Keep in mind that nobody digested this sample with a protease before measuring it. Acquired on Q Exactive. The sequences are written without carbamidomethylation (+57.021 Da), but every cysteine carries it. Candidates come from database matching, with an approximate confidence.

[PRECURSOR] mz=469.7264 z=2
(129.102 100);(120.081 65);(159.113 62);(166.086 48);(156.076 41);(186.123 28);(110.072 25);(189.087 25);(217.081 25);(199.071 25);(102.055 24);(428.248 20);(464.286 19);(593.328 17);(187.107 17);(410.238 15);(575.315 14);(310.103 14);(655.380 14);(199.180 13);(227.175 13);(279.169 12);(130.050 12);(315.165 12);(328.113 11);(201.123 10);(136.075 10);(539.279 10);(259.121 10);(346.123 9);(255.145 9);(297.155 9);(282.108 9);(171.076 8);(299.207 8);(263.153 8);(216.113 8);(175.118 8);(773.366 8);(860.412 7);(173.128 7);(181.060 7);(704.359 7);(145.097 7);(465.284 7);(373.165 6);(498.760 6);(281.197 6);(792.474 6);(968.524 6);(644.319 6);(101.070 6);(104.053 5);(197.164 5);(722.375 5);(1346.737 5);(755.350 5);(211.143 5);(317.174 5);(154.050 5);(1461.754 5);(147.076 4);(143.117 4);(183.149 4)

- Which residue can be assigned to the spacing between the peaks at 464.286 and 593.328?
  The spacing of 129.042 matches glutamate (E), whose residue mass is 129.043.

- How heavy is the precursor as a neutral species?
  937.438 Da, calculated as (m/z − 1.00728) × 2.

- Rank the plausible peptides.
  [Acetyl]-SSEEGKLF - 95%

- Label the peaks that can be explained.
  {"a1": 102.055, "F immonium": 120.081, "b1": 130.050, "y1": 166.086, "a2": 189.087, "b2-H2O": 199.071, "b2": 217.081, "y2": 279.169, "int EGK-H2O": 297.155, "int GKL": 299.207, "int EGK": 315.165, "b3-H2O": 328.113, "b3": 346.123, "int EGKL": 428.248, "y4": 464.286, "y5-H2O": 575.315, "y5": 593.328, "y6-H2O": 704.359, "y6": 722.375, "b7-H2O": 755.350, "b7": 773.366}

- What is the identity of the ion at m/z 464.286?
  Assignment for m/z 464.286: y4, i.e. the last 4 residues (GKLF), charge 1+.

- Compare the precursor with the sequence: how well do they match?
  Error in ppm: -1.1 (calculated m/z 469.7269).